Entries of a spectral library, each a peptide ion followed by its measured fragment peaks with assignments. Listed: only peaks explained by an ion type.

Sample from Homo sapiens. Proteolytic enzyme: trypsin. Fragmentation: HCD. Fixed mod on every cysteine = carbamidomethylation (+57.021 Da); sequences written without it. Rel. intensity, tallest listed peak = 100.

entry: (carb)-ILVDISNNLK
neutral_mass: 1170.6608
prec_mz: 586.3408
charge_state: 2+
mz_array: [84.082,86.097,87.056,88.040,129.103,130.087,147.113,157.097,173.128,185.165,201.124,202.082,213.160,228.135,229.118,242.186,260.197,270.182,316.126,328.188,357.212,369.250,374.241,429.209,471.258,488.283,558.287,575.318,671.374,688.401,786.400,803.427,885.469,902.498,1015.576]
intensity_array: [9,100,1,1,71,6,8,67,1,6,6,4,3,1,3,2,5,39,4,8,2,3,4,3,1,5,1,14,1,10,2,27,1,16,5]
annotation: ["K-NH3 immonium","L/I immonium","N immonium","D immonium","a1+","y1-NH3+","y1+","b1+","int IS-CO","int LV-CO","int IS","int SN","int LV","int NL","int DI","a2+","y2+","b2+","int SNN","int LVD","y3-NH3+","b3+","y3+","int ISNN","y4-NH3+","y4+","y5-NH3+","y5+","y6-NH3+","y6+","y7-NH3+","y7+","y8-NH3+","y8+","y9+"]
Match probability: 99%

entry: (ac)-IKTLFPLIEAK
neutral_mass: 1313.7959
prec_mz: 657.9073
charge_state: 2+
mz_array: [102.056,120.081,129.102,130.087,147.113,183.150,187.145,197.129,201.124,211.144,215.139,218.150,243.135,267.171,284.197,324.229,329.181,347.193,358.215,362.209,367.235,385.246,453.272,460.277,524.309,670.414,817.481,930.568,1031.616]
intensity_array: [16,64,39,17,30,17,9,13,15,30,12,25,6,13,75,20,16,20,11,6,28,40,24,20,13,100,45,26,64]
annotation: ["E immonium","F immonium","y1-H2O+","y1-NH3+","y1+","int PL-CO","int TL-CO","int TL-H2O","y2-NH3+","int PL","int TL","y2+","int IE","b2-NH3+","b2+","int PLI","y3-H2O+","y3+","int LFP","int TLF","b3-H2O+","b3+","int PLIE","y4+","int PLIEA","y6+","y7+","y8+","y9+"]
Match probability: 90%
Competing matches: IK(ac)TLFPLIEAK (5%)